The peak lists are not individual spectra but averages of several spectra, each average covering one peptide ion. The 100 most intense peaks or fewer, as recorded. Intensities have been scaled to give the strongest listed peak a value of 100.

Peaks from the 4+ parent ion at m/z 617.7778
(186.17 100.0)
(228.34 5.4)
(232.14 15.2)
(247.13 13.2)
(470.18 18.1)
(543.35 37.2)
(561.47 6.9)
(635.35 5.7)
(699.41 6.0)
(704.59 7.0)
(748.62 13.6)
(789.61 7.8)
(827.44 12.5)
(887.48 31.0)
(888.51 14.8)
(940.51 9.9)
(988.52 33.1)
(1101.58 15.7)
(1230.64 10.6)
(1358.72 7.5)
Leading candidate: NVYM(ox)QFSSHQELTTDQSSHGR, 0.90
Backbone bonds with an ion: 8 of 20; Stretches of unproven order: N1-S8, T14-Q16, S17-H19, G20-R21
Assignments: a2 186.17, y2 232.14, y5 543.35, b5-NH3 635.35, y13^2 748.62, y8 887.48, y8 M+1 888.51, y9 988.52, y10 1101.58, y11 1230.64, y12 1358.72

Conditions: Species: Zea mays. MS2 fragmentation method: HCD. Fragment masses are of low resolution, good to about 0.5 m/z.